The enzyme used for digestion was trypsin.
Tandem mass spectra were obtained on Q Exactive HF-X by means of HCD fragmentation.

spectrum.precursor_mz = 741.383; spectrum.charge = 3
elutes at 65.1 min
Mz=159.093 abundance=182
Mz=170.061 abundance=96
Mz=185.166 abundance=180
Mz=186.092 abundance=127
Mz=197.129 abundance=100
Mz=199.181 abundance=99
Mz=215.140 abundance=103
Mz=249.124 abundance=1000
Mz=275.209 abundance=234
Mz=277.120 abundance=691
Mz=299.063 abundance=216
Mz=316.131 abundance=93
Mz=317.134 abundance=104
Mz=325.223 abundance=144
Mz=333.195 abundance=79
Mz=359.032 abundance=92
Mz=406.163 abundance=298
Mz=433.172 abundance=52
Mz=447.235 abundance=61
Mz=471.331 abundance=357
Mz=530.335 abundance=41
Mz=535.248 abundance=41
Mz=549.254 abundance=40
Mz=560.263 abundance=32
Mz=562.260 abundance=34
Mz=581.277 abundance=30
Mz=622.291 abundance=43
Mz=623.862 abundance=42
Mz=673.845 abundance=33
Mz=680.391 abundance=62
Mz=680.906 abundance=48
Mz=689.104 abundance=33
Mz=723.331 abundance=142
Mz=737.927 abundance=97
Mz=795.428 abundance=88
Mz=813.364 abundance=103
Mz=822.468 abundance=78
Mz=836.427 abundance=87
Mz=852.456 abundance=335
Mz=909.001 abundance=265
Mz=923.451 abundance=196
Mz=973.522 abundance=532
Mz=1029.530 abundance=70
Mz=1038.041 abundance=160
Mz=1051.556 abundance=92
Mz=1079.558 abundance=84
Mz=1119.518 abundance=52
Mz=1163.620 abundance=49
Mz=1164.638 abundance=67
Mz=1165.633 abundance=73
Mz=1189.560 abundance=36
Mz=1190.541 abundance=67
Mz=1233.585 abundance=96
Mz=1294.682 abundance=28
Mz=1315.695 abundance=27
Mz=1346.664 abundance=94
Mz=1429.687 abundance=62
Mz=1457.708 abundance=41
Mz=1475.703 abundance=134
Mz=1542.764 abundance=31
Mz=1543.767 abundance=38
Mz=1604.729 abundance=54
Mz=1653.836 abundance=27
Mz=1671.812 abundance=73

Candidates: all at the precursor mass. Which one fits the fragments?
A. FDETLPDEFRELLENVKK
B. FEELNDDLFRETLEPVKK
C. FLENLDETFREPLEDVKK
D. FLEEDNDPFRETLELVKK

The answer is FEELNDDLFRETLEPVKK, option B.

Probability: 99%
Interpreted peaks: 197.129 (PV internal), 215.140 (TL internal), 249.124 (a2), 275.209 (y2), 277.120 (b2), 325.223 (PVK internal), 406.163 (b3), 471.331 (y4), 623.862 (y10++), 737.927 (y12++), 795.428 (y13++), 852.456 (y14++), 909.001 (y15++), 973.522 (y16++), 1038.041 (y17++)